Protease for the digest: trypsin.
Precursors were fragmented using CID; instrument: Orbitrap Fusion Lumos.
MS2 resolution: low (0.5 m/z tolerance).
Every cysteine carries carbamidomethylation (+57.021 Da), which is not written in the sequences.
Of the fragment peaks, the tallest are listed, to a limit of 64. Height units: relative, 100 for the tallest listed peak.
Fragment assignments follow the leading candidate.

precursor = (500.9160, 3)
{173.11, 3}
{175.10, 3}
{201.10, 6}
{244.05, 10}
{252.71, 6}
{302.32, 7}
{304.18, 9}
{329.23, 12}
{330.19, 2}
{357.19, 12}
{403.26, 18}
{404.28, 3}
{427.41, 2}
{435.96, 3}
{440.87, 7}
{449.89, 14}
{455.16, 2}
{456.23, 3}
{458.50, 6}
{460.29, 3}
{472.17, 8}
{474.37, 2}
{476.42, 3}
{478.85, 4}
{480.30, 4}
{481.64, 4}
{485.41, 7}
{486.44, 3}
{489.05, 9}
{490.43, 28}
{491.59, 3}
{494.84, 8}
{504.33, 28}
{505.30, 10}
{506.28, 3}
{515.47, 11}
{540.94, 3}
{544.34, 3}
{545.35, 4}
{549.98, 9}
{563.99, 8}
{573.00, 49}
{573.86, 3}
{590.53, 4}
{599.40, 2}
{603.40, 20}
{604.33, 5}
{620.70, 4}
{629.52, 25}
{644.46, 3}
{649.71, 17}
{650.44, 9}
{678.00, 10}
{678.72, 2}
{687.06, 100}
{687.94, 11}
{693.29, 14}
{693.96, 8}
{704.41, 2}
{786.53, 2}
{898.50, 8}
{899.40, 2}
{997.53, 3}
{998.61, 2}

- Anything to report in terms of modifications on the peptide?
  Modifications to report: none.

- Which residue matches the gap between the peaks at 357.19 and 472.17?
  With a residue mass of 115.03, aspartate (D) matches the gap of 114.98.

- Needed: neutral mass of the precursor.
  M = (m/z − 1.00728) × 3 = 1499.726 Da.

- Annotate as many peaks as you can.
  687.06 -> y12 2+, 573.00 -> y10 2+, 490.43 -> b10-H2O 2+, 504.33 -> y4, 629.52 -> y11 2+, 603.40 -> y5, 403.26 -> y3, 449.89 -> b9 2+, 357.19 -> b4, 329.23 -> a4, 515.47 -> y9 2+, 244.05 -> b3, 678.00 -> y12-H2O 2+, 505.30 -> y4 M+1, 549.98 -> b11 2+, 304.18 -> y2, 563.99 -> y10-H2O 2+, 898.50 -> b9, 472.17 -> b5, 252.71 -> y4 2+, 604.33 -> y5 M+1, 175.10 -> y1, 997.53 -> b10, 404.28 -> y3 M+1, 899.40 -> b9 M+1, 704.41 -> y6, 599.40 -> b12 2+, 998.61 -> b10 M+1

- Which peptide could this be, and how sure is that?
  GADIDSHTTVTVER [99%]

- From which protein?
  VWFA domain-containing protein (L860_00785, A0A9X5R3M5), residues 25 to 38 (shared; other genes: 1).

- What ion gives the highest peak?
  You are looking at y12 2+ at m/z 687.06, which corresponds to the last 12 residues (DIDSHTTVTVER), charge 2+.

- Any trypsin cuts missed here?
  No missed sites.

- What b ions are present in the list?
  b3, b4, b5, b9, b10, b11 and b12.